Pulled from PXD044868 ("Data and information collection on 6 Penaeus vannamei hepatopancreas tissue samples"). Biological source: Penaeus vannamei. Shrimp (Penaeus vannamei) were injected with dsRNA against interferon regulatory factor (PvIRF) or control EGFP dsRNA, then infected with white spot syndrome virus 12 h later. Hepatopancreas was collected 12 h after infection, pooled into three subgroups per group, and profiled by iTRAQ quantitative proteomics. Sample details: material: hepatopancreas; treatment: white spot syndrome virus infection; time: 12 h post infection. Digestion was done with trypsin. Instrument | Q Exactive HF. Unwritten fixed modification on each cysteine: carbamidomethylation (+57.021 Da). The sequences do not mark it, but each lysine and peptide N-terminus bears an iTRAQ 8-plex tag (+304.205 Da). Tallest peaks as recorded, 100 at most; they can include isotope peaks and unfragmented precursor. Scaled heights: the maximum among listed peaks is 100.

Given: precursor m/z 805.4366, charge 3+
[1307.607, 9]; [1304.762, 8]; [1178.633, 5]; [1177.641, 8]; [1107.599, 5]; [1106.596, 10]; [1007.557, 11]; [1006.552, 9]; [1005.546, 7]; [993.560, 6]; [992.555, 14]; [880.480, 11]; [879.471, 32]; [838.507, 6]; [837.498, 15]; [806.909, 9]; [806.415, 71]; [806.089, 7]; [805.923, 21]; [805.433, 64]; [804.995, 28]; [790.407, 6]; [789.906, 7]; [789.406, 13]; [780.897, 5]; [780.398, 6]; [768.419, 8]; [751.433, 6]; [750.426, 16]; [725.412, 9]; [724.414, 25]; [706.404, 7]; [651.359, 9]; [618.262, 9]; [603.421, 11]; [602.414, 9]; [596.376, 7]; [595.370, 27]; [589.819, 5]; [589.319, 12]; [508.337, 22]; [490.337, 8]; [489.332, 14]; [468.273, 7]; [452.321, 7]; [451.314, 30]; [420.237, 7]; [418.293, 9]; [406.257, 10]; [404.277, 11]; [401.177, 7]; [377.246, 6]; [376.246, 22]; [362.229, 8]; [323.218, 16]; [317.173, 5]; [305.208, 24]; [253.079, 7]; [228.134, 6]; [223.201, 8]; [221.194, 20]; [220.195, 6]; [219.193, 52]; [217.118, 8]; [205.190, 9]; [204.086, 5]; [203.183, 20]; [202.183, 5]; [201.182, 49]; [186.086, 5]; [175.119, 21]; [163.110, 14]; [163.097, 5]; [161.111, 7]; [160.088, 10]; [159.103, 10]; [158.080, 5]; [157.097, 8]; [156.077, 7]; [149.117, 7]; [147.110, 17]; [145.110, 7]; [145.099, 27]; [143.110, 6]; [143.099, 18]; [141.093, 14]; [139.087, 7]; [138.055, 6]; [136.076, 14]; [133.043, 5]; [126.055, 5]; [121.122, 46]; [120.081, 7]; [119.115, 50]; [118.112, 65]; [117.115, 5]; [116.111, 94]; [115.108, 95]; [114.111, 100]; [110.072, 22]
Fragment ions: 114.11 reporter, 115.11 reporter, 116.11 reporter, 117.12 reporter, 118.11 reporter, 119.12 reporter, 121.12 reporter, 186.09 int(AGG), 406.26 b1, 451.31 y1, 452.32 y1 isotope, 508.34 y2, 595.37 y3, 596.38 y3 isotope, 651.36 b4, 706.40 y4-H2O, 724.41 y4, 725.41 y4 isotope, 750.43 b5, 751.43 b5 isotope, 768.42 y13²⁺, 805.43 precursor³⁺, 837.50 y5, 838.51 y5 isotope, 879.47 b6, 880.48 b6 isotope, 992.56 b7, 993.56 b7 isotope, 1005.55 y7-NH3, 1106.60 b8, 1107.60 b8 isotope, 1177.64 b9
Candidate: TSTGVEINAGGTNALESGK
Confidence in the match: very high, 99%
Not ruled out: n/a
Modified residues: only the fixed ones
Formula: C87[13C]14H172N28[15N]2O37
Mass error: -1.3 ppm
Matched intensity: 49%
Bonds covered: 12 of 18
Observed mass: 2413.288 Da
Residues whose order the peaks leave open: S2-G4, G10-A14